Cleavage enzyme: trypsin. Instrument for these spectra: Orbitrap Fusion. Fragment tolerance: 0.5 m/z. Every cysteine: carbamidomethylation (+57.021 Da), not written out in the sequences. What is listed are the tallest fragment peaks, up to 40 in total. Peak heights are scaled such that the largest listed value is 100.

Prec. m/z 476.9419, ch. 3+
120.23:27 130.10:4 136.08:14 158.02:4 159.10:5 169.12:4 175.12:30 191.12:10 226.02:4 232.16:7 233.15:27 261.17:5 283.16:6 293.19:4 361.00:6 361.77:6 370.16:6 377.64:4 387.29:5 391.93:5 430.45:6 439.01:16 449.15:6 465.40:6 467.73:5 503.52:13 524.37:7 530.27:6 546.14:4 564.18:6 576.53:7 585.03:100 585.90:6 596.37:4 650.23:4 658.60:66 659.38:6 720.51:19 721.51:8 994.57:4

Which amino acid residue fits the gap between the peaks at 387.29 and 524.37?
A gap of 137.08 fits histidine (H), residue mass 137.06.

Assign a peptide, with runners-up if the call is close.
LFYERPVHLVR (confident, 99%)

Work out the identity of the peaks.
120.23 imm(F), 136.08 imm(Y), 158.02 y1-NH3, 175.12 y1, 233.15 a2, 261.17 b2, 361.00 y6++, 387.29 y3, 439.01 y7++, 503.52 y8++, 524.37 y4, 585.03 y9++, 658.60 y10++, 720.51 y6, 721.51 y6 isotope

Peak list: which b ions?
b2.

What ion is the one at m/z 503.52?
It is y8++ at m/z 503.52: the last 8 residues (ERPVHLVR), charge 2+.

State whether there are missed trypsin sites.
No site was missed.

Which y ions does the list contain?
y1, y3, y4, y6, y7, y8, y9 and y10.